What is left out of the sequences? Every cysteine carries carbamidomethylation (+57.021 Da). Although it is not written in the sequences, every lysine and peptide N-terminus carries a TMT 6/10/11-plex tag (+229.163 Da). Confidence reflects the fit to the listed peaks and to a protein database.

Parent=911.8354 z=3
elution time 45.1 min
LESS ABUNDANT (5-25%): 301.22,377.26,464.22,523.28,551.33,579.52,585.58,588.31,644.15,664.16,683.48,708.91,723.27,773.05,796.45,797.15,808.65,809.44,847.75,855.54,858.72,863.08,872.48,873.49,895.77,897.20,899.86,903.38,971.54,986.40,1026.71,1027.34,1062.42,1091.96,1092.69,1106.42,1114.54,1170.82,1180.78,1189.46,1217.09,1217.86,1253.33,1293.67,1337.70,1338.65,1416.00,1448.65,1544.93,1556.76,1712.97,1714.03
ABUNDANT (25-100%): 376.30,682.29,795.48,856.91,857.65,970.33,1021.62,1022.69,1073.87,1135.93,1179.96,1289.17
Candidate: AYSMILLPAEEEATLGARPDK - secure
Bond coverage: 13 of 20 | Source protein: Capping protein, Arp2/3 and myosin-I linker protein 2 (CARMIL2, Q6F5E8) | Position in protein: 1174-1194 | Measured neutral mass: 2732.484 Da
Annotated peaks:
301.22 → b1
376.30 → y1
377.26 → y1 M+1
464.22 → b2
523.28 → a3
551.33 → b3
579.52 → y9 2+
588.31 → y3
644.15 → y10 2+
682.29 → b4
683.48 → b4 M+1
773.05 → y12 2+
795.48 → b5
796.45 → b5 M+1
808.65 → y13 2+
855.54 → y6-NH3
856.91 → y14 2+
872.48 → y6
873.49 → y6 M+1
970.33 → y16 2+
1021.62 → b7
1022.69 → b7 M+1
1026.71 → y17 2+
1073.87 → b18 2+
1091.96 → y18 2+
1135.93 → y19 2+
1170.82 → b20-H2O 2+
1179.96 → b20 2+
1217.09 → y20 2+
1544.93 → y12
1712.97 → y14
1714.03 → y14 M+1

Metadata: Species: Homo sapiens. Sample conditions: material: cell line lysate. The enzyme used for digestion was trypsin. Data were collected with CID fragmentation on Orbitrap Fusion. Fragment m/z values are accurate only to about 0.5.